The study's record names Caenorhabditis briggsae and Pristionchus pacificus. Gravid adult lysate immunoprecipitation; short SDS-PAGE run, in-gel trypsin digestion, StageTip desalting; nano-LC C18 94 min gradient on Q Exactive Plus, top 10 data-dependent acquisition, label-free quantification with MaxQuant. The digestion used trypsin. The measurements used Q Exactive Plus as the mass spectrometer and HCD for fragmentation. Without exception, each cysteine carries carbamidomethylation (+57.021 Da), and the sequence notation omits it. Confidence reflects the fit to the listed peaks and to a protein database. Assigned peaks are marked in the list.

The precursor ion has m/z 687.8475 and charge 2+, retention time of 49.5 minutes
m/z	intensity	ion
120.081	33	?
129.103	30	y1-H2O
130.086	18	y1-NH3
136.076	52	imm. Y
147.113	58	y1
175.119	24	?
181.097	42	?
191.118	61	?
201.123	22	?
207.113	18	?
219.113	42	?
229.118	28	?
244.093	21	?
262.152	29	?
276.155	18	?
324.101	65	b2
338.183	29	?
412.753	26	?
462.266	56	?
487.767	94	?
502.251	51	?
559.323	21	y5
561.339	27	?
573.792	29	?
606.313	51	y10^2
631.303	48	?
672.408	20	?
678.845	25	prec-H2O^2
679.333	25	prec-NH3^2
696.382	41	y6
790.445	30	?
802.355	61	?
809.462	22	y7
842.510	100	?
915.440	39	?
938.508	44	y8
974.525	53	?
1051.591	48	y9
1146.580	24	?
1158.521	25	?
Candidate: YCLELHNQAVK [99%]
PTMs: only the fixed ones
Calculated monoisotopic mass: 1373.6762 Da
Precursor error: +3.1 ppm
Neutral mass: 1373.680 Da
Residues the ladder does not order: N7-V10